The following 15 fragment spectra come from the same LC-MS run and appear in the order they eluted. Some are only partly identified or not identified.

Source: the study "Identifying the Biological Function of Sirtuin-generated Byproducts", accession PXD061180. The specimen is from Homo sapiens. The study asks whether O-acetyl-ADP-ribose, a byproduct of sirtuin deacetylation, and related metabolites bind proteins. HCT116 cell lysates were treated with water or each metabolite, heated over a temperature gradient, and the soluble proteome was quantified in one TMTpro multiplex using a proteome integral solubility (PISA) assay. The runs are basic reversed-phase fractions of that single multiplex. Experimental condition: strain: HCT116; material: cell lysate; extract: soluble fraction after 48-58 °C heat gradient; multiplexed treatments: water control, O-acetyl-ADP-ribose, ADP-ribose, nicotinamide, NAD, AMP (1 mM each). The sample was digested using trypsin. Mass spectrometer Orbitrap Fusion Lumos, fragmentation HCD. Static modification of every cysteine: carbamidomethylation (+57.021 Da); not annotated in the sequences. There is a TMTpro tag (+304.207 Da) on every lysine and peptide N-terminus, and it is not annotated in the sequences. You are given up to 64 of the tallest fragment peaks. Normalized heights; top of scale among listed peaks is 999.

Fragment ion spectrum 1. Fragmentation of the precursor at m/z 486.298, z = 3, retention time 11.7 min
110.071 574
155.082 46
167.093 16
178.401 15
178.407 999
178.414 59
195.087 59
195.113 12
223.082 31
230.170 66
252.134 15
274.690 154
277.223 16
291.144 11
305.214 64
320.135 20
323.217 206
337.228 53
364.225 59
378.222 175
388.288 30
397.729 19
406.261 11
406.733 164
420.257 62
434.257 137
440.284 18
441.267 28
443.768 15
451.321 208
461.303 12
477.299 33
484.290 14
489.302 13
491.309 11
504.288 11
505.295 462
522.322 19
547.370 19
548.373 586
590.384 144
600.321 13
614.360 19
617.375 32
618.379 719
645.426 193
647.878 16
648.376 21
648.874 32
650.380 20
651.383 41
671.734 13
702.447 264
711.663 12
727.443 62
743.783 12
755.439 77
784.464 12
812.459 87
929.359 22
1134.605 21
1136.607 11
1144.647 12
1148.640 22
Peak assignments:
| m/z | ion |
|---|---|
| 618.38 | b3 |
| 548.37 | y2 |
| 110.07 | imm H |
| 505.30 | b2 |
| 702.45 | y4 |
| 451.32 | y1 |
| 323.22 | y3 2+ |
| 645.43 | y3 |
| 378.22 | b4 2+ |
| 406.73 | b5 2+ |
| 274.69 | y2 2+ |
| 590.38 | a3 |
| 434.26 | b1 |
| 812.46 | b5 |
| 755.44 | b4 |
| 305.21 | whole tag |
| 420.26 | y5 2+ |
| 727.44 | a4 |
| 195.09 | internal HG |
| 155.08 | internal GP |
| 477.30 | a2 |
| 397.73 | b5-H2O 2+ |
| 167.09 | internal HG-CO |
| 252.13 | internal GPP |
| 784.46 | a5 |
| 195.11 | internal PP |
| 406.26 | a1 |
Candidate: EALHGPPK - 99%
Mods: only the fixed ones
Measured neutral mass: 1455.872 Da
Specificity: one end was not made by the enzyme

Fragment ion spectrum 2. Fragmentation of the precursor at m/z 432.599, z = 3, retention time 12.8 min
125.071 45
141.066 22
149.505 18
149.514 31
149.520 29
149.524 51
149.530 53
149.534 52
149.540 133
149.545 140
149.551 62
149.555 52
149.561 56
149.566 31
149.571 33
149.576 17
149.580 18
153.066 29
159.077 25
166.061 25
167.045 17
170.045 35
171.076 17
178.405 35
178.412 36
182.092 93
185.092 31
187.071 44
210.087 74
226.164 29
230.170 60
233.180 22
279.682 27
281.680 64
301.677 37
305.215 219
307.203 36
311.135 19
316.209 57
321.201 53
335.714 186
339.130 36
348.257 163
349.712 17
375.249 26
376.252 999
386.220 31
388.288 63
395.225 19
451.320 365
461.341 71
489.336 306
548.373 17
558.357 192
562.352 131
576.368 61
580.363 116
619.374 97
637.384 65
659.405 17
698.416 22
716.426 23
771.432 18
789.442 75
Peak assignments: none made
Candidate: none found
Measured neutral mass: 1294.775 Da

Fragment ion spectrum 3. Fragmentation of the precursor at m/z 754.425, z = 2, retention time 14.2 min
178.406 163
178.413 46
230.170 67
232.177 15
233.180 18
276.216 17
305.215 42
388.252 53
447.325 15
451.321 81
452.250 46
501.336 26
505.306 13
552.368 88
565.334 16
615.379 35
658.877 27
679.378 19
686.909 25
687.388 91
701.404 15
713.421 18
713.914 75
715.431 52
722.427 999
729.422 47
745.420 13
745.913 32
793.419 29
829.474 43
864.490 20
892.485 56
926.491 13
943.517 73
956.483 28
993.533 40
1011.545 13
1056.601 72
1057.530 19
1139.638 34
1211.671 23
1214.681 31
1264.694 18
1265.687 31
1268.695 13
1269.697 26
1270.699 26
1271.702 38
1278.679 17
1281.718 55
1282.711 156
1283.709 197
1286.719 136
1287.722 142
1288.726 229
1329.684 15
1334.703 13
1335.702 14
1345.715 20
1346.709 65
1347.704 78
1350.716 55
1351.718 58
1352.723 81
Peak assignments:
| m/z | ion |
|---|---|
| 722.43 | precursor-CH4SO 2+ |
| 552.37 | y2 |
| 451.32 | y1 |
| 943.52 | y5 |
| 1056.60 | y6 |
| 892.49 | b5-CH4SO |
| 715.43 | y3 |
| 729.42 | b4-CH4SO |
| 452.25 | b1 |
| 829.47 | y4 |
| 305.22 | whole tag |
| 993.53 | b6-CH4SO |
| 615.38 | b3-CH4SO |
| 745.91 | precursor-NH3 2+ |
| 793.42 | b4 |
| 956.48 | b5 |
| 501.34 | b2-CH4SO |
| 1057.53 | b6 |
| 679.38 | b3 |
| 565.33 | b2 |
| 926.49 | y5-NH3 |
| 745.42 | precursor-H2O 2+ |
Candidate: M[+15.9949]LNNYTK - 99%
Mods: oxidation on M1
Organism: Homo sapiens
Measured neutral mass: 1506.835 Da
Specificity: one end was not made by the enzyme

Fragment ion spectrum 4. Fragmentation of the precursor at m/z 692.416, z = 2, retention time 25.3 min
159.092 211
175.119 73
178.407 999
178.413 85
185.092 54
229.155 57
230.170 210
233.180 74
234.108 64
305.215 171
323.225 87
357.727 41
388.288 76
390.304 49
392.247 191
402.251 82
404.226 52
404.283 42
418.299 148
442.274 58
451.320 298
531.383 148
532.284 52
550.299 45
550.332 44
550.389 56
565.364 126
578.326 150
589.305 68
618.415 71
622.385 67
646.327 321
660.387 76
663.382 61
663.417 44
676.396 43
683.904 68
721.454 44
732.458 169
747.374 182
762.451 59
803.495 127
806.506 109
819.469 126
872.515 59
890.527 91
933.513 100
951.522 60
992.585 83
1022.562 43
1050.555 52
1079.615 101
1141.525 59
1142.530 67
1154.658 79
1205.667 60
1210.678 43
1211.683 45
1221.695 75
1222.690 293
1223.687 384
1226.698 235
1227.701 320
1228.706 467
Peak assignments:
| m/z | ion |
|---|---|
| 451.32 | y1 |
| 305.22 | whole tag |
| 819.47 | b5 |
| 565.36 | y2 |
| 933.51 | b6 |
| 683.90 | precursor-NH3 2+ |
| 622.39 | y3 |
| 663.38 | b3 |
| 762.45 | b4 |
| 532.28 | b2-H2O |
| 550.30 | b2 |
| 721.45 | y4 |
Candidate: NMLVGNK - 75%
Measured neutral mass: 1382.817 Da

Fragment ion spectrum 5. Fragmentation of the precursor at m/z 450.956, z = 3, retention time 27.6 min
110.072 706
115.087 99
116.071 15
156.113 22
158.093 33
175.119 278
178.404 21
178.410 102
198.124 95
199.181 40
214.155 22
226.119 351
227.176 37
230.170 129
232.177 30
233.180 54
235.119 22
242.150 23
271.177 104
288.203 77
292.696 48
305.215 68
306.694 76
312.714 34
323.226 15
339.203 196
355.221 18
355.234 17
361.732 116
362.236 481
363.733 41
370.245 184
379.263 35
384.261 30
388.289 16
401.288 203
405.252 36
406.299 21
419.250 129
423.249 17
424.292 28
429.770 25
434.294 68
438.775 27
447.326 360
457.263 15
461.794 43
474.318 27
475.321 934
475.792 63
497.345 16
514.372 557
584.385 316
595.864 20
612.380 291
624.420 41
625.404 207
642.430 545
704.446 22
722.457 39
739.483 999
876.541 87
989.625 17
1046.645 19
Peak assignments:
| m/z | ion |
|---|---|
| 739.48 | y6 |
| 475.32 | b2 |
| 110.07 | imm H |
| 514.37 | y4 |
| 642.43 | y5 |
| 362.24 | b1 |
| 447.33 | a2 |
| 226.12 | internal PQ |
| 584.39 | a3 |
| 612.38 | b3 |
| 175.12 | y1 |
| 625.40 | y5-NH3 |
| 401.29 | y3 |
| 339.20 | internal PQI |
| 370.25 | y6 2+ |
| 419.25 | b5 2+ |
| 361.73 | y6-NH3 2+ |
| 271.18 | y2-NH3 |
| 198.12 | internal PQ-CO |
| 876.54 | y7 |
| 288.20 | y2 |
| 306.69 | b3 2+ |
| 305.22 | whole tag |
| 475.79 | b6 2+ |
| 199.18 | internal II-CO |
| 722.46 | y6-NH3 |
| 227.18 | internal II |
| 158.09 | y1-NH3 |
| 384.26 | y3-NH3 |
| 438.78 | y7 2+ |
| 242.15 | internal QI |
| 214.16 | internal QI-CO |
| 235.12 | internal HP |
| 355.22 | b4 2+ |
| 989.63 | y8 |
| 355.23 | internal QII |
| 497.35 | y4-NH3 |
Candidate: GLHPQIIIR - 99%
Mods: only the fixed ones
Organism: Homo sapiens
Measured neutral mass: 1349.846 Da
Specificity: one end was not made by the enzyme

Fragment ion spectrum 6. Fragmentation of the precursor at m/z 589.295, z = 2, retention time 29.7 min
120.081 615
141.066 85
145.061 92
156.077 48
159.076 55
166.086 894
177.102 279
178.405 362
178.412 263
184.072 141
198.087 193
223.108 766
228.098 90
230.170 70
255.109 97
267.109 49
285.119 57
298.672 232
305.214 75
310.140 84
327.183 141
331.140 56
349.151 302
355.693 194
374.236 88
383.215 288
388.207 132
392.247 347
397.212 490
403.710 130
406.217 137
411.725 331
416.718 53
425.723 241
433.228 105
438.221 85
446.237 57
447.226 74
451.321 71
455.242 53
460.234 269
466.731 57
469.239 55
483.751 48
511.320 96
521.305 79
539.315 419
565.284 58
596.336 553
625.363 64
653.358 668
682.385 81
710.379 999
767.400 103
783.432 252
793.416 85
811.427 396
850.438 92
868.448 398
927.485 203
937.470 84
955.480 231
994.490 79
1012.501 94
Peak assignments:
| m/z | ion |
|---|---|
| 710.38 | b5 |
| 166.09 | y1 |
| 223.11 | y2 |
| 653.36 | b4 |
| 120.08 | imm F |
| 596.34 | b3 |
| 539.32 | b2 |
| 868.45 | b7 |
| 811.43 | b6 |
| 392.25 | b1 |
| 349.15 | y4-H2O |
| 783.43 | a6 |
| 955.48 | b8 |
| 927.49 | a8 |
| 511.32 | a2 |
| 1012.50 | b9 |
| 145.06 | internal GS |
| 850.44 | b7-H2O |
| 793.42 | b6-H2O |
| 141.07 | internal GT-H2O |
| 937.47 | b8-H2O |
| 310.14 | y3 |
| 682.39 | a5 |
| 521.31 | b2-H2O |
| 994.49 | b9-H2O |
| 305.21 | whole tag |
| 625.36 | a4 |
| 159.08 | internal GT |
Candidate: SFGGGTGSGF - 99%
Mods: only the fixed ones
Measured neutral mass: 1176.575 Da
Specificity: one end was not made by the enzyme

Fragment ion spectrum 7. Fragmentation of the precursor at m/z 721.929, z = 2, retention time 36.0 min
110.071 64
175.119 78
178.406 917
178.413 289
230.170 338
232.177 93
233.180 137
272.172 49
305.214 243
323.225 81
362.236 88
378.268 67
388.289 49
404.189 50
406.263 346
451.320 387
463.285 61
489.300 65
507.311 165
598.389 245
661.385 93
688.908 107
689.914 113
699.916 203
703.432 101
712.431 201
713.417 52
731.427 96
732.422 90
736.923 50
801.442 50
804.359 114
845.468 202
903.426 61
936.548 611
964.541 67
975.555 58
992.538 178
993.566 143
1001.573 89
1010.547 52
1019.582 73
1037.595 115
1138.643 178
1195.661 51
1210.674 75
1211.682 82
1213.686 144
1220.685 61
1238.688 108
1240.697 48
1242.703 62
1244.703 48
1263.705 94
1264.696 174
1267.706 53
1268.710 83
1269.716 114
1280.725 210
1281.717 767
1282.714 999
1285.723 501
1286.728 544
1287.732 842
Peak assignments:
| m/z | ion |
|---|---|
| 936.55 | y5 |
| 451.32 | y1 |
| 406.26 | b1 |
| 598.39 | y2 |
| 305.21 | whole tag |
| 845.47 | b5 |
| 712.43 | y3 |
| 992.54 | b6 |
| 507.31 | b2 |
| 1037.60 | y6 |
| 703.43 | a4 |
| 731.43 | b4 |
| 1019.58 | y6-H2O |
| 964.54 | a6 |
| 378.27 | a1 |
| 489.30 | b2-H2O |
| 713.42 | precursor-NH3 2+ |
Candidate: TTE[-18.0106]INFK - 85%
Mods: dehydration on E3
Measured neutral mass: 1441.843 Da

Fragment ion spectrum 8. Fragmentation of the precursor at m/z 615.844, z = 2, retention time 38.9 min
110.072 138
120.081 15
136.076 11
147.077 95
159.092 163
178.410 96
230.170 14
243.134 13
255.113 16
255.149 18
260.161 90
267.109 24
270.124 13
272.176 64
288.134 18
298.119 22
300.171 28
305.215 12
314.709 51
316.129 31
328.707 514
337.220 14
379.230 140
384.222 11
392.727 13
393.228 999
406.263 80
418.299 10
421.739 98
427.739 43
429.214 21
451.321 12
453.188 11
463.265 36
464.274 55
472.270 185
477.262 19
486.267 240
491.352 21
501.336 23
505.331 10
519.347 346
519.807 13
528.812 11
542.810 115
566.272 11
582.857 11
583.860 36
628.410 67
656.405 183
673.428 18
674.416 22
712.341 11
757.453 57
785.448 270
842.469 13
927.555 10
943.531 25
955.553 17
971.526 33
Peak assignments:
| m/z | ion |
|---|---|
| 393.23 | b4 2+ |
| 519.35 | b2 |
| 785.45 | b4 |
| 486.27 | b5 2+ |
| 656.41 | b3 |
| 159.09 | imm W |
| 110.07 | imm H |
| 542.81 | b6 2+ |
| 147.08 | y1 |
| 260.16 | y2 |
| 406.26 | b1 |
| 628.41 | a3 |
| 272.18 | internal WL-CO |
| 757.45 | a4 |
| 971.53 | b5 |
| 316.13 | internal EW |
| 300.17 | internal WL |
| 943.53 | a5 |
| 267.11 | internal HE |
| 501.34 | b2-H2O |
| 298.12 | internal EW-H2O |
| 429.21 | y3-NH3 |
| 491.35 | a2 |
| 477.26 | b5-H2O 2+ |
| 288.13 | internal EW-CO |
| 243.13 | y2-NH3 |
| 305.22 | whole tag |
| 453.19 | internal HEW |
| 566.27 | internal LHEW |
| 712.34 | y5 |
| 384.22 | b4-H2O 2+ |
Candidate: TLHEWLQ - 98%
Mods: only the fixed ones
Organism: Homo sapiens
Measured neutral mass: 1229.673 Da
Specificity: one end was not made by the enzyme

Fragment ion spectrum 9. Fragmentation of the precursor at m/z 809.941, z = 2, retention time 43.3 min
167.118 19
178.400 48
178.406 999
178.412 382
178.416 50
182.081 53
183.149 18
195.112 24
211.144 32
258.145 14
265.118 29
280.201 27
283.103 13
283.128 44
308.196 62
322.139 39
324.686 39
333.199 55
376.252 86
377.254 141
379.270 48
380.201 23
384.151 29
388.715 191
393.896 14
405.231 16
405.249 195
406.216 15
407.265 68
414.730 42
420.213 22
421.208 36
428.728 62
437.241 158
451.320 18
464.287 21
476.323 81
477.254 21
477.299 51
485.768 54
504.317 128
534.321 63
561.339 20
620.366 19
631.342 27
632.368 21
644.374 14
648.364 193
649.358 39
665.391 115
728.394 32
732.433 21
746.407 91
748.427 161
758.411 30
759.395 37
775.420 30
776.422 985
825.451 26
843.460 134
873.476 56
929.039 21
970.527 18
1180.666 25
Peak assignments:
| m/z | ion |
|---|---|
| 776.42 | b5 |
| 405.25 | internal PPPL |
| 648.36 | b4 |
| 748.43 | a5 |
| 843.46 | y8 |
| 504.32 | internal PPPLV |
| 746.41 | y7 |
| 376.25 | b1 |
| 407.27 | internal PPLV |
| 534.32 | b3 |
| 308.20 | internal PPL |
| 873.48 | b6 |
| 182.08 | y1 |
| 477.30 | b2 |
| 283.13 | y2 |
| 649.36 | y6 |
| 322.14 | y3-H2O |
| 759.40 | b5-NH3 |
| 421.21 | y4-H2O |
| 728.39 | y7-H2O |
| 758.41 | b5-H2O |
| 265.12 | y2-H2O |
| 631.34 | b4-NH3 |
| 825.45 | y8-H2O |
| 1180.67 | b9 |
| 464.29 | internal PPLVG |
| 561.34 | internal PPPLVG |
| 620.37 | a4 |
| 970.53 | b7 |
| 258.15 | internal VGT |
Candidate: ATGNQPPPLVGTY - 99%
Mods: only the fixed ones
Organism: Homo sapiens
Measured neutral mass: 1617.867 Da
Specificity: one end was not made by the enzyme

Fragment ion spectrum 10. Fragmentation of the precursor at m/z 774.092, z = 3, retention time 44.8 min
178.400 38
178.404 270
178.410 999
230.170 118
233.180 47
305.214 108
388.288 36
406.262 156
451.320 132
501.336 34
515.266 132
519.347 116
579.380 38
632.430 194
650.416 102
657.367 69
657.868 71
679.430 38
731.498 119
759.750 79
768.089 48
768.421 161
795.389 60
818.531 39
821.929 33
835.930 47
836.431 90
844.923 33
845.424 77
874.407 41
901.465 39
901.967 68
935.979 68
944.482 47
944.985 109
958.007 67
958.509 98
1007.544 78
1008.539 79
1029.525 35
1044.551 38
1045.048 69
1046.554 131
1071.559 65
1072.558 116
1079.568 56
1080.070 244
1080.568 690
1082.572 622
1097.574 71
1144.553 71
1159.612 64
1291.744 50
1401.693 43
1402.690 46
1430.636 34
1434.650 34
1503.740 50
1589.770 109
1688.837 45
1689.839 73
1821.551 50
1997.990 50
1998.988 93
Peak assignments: none made
Candidate: no confident match
Measured neutral mass: 2319.254 Da

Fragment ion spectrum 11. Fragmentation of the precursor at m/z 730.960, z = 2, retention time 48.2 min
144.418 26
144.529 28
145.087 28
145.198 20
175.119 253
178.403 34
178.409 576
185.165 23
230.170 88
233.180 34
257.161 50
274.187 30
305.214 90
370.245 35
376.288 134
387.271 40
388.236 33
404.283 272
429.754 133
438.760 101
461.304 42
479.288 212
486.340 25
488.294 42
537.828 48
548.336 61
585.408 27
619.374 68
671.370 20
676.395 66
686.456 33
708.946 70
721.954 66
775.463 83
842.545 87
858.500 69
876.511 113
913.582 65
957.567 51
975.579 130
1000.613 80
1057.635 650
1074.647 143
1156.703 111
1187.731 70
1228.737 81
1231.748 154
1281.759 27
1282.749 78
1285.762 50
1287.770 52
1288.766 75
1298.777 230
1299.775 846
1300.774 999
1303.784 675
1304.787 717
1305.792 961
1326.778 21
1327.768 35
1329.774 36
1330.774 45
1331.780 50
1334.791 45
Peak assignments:
| m/z | ion |
|---|---|
| 1057.64 | y11 |
| 404.28 | b1 |
| 175.12 | y1 |
| 1074.65 | b9 |
| 376.29 | a1 |
| 975.58 | b8 |
| 876.51 | b7 |
| 305.21 | whole tag |
| 842.55 | y8 |
| 775.46 | b6 |
| 1000.61 | y10 |
| 1187.73 | b10 |
| 858.50 | b7-H2O |
| 619.37 | b4 |
| 676.40 | b5 |
| 721.95 | precursor-H2O 2+ |
| 913.58 | y9 |
| 548.34 | b3 |
| 957.57 | b8-H2O |
| 257.16 | y2-NH3 |
| 461.30 | b2 |
| 387.27 | y3 |
| 370.25 | y3-NH3 |
| 686.46 | y6 |
| 274.19 | y2 |
| 585.41 | y5 |
| 486.34 | y4 |
Candidate: VGSAGVTVVIVR - 99%
Mods: only the fixed ones
Organism: Homo sapiens
Measured neutral mass: 1459.905 Da
Specificity: one end was not made by the enzyme

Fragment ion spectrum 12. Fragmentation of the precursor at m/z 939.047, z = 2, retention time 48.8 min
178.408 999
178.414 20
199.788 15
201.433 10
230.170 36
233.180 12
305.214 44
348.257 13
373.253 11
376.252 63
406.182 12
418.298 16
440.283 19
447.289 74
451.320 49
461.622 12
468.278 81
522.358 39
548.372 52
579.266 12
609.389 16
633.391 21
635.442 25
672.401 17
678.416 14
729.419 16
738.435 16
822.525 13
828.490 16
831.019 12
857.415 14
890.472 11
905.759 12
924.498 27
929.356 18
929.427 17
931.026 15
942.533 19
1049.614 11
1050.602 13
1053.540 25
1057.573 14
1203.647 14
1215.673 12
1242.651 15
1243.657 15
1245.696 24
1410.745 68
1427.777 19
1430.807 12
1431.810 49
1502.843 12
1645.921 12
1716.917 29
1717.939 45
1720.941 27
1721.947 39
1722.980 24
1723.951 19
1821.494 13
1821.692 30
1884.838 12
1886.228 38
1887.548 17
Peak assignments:
| m/z | ion |
|---|---|
| 447.29 | b2 |
| 376.25 | b1 |
| 451.32 | y1 |
| 305.21 | whole tag |
| 522.36 | y2 |
| 635.44 | y3 |
| 942.53 | b7 |
| 672.40 | b4 |
| 828.49 | b6 |
| 729.42 | b5 |
| 1243.66 | b9 isotope |
| 1242.65 | b9 |
| 348.26 | a1 |
| 1430.81 | y10 |
| 1049.61 | y6 |
Candidate: AAPQGVNNWLAK - 90%
Mods: only the fixed ones
Organism: Homo sapiens
Measured neutral mass: 1876.079 Da
Specificity: one end was not made by the enzyme

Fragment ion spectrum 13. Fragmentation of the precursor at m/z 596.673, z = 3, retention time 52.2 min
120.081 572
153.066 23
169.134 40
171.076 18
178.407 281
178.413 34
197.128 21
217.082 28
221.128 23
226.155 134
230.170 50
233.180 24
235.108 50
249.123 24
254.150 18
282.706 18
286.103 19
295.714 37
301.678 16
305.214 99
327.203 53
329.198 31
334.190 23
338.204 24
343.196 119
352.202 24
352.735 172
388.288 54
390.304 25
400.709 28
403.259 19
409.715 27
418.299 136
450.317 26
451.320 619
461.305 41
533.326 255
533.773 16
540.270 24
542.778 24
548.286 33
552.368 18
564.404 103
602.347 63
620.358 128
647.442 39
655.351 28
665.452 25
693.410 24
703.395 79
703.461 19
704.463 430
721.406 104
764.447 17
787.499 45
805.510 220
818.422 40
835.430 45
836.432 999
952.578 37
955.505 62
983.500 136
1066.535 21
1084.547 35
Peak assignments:
| m/z | ion |
|---|---|
| 836.43 | b5 |
| 451.32 | y1 |
| 120.08 | imm F |
| 704.46 | y4 |
| 533.33 | b2 |
| 805.51 | y5 |
| 352.74 | y4 2+ |
| 418.30 | b1 |
| 983.50 | b6 |
| 620.36 | b3 |
| 721.41 | b4 |
| 564.40 | y2 |
| 305.21 | whole tag |
| 703.40 | b4-H2O |
| 602.35 | b3-H2O |
| 955.51 | a6 |
| 787.50 | y5-H2O |
| 169.13 | internal T[-18.0106]I-CO |
| 818.42 | b5-H2O |
| 647.44 | y3 |
| 952.58 | y6 |
| 1084.55 | b7 |
| 217.08 | internal TD |
| 390.30 | a1 |
| 693.41 | a4 |
| 249.12 | internal FT |
| 221.13 | internal FT-CO |
| 197.13 | internal T[-18.0106]I |
| 1066.54 | b7-H2O |
| 403.26 | y5 2+ |
| 254.15 | internal GT[-18.0106]I |
| 282.71 | y2 2+ |
Candidate: LDSTDFTGT[-18.0106]IK - 80%
Measured neutral mass: 1786.997 Da

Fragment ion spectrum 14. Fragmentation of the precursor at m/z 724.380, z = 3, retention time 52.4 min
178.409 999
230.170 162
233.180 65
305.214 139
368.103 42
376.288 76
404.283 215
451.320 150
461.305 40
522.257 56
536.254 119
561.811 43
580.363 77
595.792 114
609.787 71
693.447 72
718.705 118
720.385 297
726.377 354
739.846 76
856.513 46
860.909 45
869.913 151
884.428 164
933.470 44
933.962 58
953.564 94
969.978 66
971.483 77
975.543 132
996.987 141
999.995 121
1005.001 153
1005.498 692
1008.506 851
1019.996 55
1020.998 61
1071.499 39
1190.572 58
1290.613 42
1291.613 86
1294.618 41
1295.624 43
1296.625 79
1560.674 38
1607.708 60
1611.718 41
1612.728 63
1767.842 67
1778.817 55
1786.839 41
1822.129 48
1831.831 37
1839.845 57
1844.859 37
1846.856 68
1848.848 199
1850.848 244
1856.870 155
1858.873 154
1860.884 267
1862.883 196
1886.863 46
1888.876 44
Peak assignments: none made
Candidate: unassigned
Measured neutral mass: 2170.118 Da

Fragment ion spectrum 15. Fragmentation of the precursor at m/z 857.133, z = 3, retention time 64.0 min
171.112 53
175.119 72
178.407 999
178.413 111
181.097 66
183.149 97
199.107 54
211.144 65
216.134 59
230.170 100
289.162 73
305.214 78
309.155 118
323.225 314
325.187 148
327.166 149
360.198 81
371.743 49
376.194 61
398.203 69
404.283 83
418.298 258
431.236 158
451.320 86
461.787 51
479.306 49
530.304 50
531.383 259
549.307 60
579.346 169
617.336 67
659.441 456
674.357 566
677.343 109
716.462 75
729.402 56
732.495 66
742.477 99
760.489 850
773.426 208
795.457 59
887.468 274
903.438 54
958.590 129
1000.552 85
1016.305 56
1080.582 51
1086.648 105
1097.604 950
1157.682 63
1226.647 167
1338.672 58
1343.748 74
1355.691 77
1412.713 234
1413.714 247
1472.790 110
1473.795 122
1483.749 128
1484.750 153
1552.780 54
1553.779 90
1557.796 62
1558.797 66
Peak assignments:
| m/z | ion |
|---|---|
| 1097.60 | y12 |
| 760.49 | b4 |
| 674.36 | y8 |
| 659.44 | b3 |
| 887.47 | y10 |
| 531.38 | b2 |
| 418.30 | b1 |
| 1413.71 | y15 isotope |
| 1412.71 | y15 |
| 773.43 | y9 |
| 1226.65 | y13 |
| 431.24 | y5 |
| 1484.75 | y16 isotope |
| 327.17 | internal QTP |
| 325.19 | internal PLN |
| 958.59 | b6 |
| 1483.75 | y16 |
| 1473.80 | b11 isotope |
| 309.16 | internal QTP-H2O |
| 1472.79 | b11 |
| 1086.65 | b7 |
| 742.48 | b4-H2O |
| 183.15 | internal PL-CO |
| 1000.55 | y11 |
| 360.20 | y4 |
| 305.21 | whole tag |
| 1355.69 | y14 |
| 1343.75 | b10 |
| 289.16 | y3 |
| 175.12 | y1 |
| 398.20 | internal PTQA |
| 617.34 | y7 |
| 181.10 | internal TP-H2O |
| 732.50 | a4 |
| 211.14 | internal PL |
| 1157.68 | b8 |
| 549.31 | y12 2+ |
| 1338.67 | y14-NH3 |
| 199.11 | internal TP |
| 171.11 | internal VA |
| 1080.58 | y12-NH3 |
| 530.30 | y6 |
Candidate: LLQTPTQAGEEPLNVGSVAAGGR - 99%
Mods: only the fixed ones
Organism: Homo sapiens
Measured neutral mass: 2568.377 Da
Specificity: one end was not made by the enzyme